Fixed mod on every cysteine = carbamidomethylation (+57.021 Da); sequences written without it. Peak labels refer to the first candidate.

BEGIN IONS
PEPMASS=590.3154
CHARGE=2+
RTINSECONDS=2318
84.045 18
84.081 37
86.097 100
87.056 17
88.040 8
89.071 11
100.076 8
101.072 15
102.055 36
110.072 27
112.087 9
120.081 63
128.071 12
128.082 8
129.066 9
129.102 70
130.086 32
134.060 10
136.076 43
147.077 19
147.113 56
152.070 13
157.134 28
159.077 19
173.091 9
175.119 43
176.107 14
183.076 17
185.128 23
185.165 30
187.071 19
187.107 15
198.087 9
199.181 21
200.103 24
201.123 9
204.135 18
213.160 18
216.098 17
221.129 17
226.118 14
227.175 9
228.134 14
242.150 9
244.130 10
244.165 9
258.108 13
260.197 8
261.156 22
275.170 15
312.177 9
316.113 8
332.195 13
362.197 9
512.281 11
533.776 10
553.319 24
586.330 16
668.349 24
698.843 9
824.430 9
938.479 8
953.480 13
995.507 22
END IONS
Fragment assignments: imm(L/I) at 86.097, y1 at 175.119, a2 at 157.134, imm(H) at 110.072, y6 at 668.349, y5 at 553.319, b2 at 185.128, y11 at 995.507, b7 at 512.281, y12^2 at 533.776, imm(R-NH3) at 112.087, b3 at 242.150, y8 at 824.430, y2 at 312.177, imm(D) at 88.040, y10 at 938.479
Sequence: LAGGGGVDGAIHR (99%)
Mass error: +0.5 ppm | Cleavages seen: 8 of 12 | Protein match: Macro domain-containing protein (B0035.3, Q17432) | Organism: Caenorhabditis elegans | Observed mass: 1178.616 Da | Residues the ladder does not order: G6-V7, G9-I11

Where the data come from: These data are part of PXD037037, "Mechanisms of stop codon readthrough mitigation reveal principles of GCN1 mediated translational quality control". The study's record names Caenorhabditis elegans and Homo sapiens. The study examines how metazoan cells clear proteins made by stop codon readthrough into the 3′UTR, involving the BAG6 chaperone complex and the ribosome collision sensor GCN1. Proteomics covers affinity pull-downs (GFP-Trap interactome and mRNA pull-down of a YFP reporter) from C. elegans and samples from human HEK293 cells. For digestion, trypsin was used. Recorded with HCD fragmentation (instrument: Q Exactive HF).